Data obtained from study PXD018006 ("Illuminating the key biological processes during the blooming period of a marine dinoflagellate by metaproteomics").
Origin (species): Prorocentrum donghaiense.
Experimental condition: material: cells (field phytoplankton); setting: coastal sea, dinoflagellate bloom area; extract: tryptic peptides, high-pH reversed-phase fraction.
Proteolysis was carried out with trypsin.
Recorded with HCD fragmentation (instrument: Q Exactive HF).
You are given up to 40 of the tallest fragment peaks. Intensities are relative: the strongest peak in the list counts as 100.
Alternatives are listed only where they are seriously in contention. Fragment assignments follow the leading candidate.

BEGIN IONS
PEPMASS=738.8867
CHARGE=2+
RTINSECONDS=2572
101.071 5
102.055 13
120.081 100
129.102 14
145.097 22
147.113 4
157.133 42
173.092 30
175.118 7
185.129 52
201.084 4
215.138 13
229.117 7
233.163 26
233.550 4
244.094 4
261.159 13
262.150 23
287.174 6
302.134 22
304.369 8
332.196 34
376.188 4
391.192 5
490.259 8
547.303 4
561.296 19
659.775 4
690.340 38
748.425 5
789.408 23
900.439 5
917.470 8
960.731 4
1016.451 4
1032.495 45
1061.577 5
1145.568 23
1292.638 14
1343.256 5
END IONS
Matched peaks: 175.118 y1 +R, 262.150 y2 +S, 391.192 y3 +E, 490.259 y4 +V, 561.296 y5 +A, 690.340 y6 +E, 789.408 y7 +V, 917.470 y8 +Q, 1032.495 y9 +D, 1145.568 y10 +L, 1292.638 y11 +F, 185.129 b2 +AI, 332.196 b3 +F, 900.439 y8-NH3, 157.133 a2, 173.092 int EA-CO, 201.084 int EA, 229.117 int LD, 233.163 int IF-CO, 244.094 int DQ, 261.159 int IF, 376.188 int FLD, 101.071 Q immonium, 102.055 E immonium, 120.081 F immonium
Rank 1: AIFLDQVEAVESR
ID confidence: very high, 99%
Also possible: nothing close
Modified residues: none | Cleavages seen: 11 of 12 | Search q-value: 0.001 | Precursor neutral mass: 1475.759 Da